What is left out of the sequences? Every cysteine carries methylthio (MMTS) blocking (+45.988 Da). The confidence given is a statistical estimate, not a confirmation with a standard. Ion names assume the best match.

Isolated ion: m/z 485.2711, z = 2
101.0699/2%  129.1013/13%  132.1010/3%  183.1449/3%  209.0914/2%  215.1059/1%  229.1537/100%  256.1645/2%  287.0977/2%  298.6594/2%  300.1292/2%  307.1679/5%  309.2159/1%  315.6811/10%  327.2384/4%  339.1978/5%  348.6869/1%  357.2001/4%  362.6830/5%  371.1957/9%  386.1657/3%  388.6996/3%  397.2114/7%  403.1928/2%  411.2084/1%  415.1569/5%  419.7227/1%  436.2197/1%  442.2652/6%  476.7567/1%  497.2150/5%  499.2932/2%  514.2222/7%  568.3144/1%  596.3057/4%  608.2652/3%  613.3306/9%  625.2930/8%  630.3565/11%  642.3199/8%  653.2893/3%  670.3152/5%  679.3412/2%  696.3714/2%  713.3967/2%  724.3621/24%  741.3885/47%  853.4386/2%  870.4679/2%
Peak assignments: 132.10: y1, 229.15: y2, 870.47: y8, 327.24: b3, 442.27: b4, 499.29: b5, 613.33: b6, 307.17: b6^2, 741.39: b7, 371.20: b7^2, 419.72: b8^2, 625.29: y6-H2O, 853.44: y8-NH3, 596.31: b6-NH3, 298.66: b6-NH3^2, 724.36: b7-NH3, 362.68: b7-NH3^2, 411.21: b8-NH3^2, 713.40: a7, 476.76: prec-NH3^2, 287.10: internal DGN, 300.13: internal GNQ, 386.17: internal VDGN, 415.16: internal DGNQ, 101.07: imm(Q)
Peptide: VKVDGNQPL (prob. 99%)
Modified residues: none
Formula: C42H72N12O14
Monoisotopic mass: 968.5291 Da
Error: -1.5 ppm
Share of listed intensity explained: 71%
Backbone bonds with an ion: 7 of 8
Peptide ends: one end was not made by the enzyme

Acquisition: The sample was sourced from Paramecium triaurelia. Proteins were proteolysed with trypsin. MS instrument: LTQ Orbitrap Elite.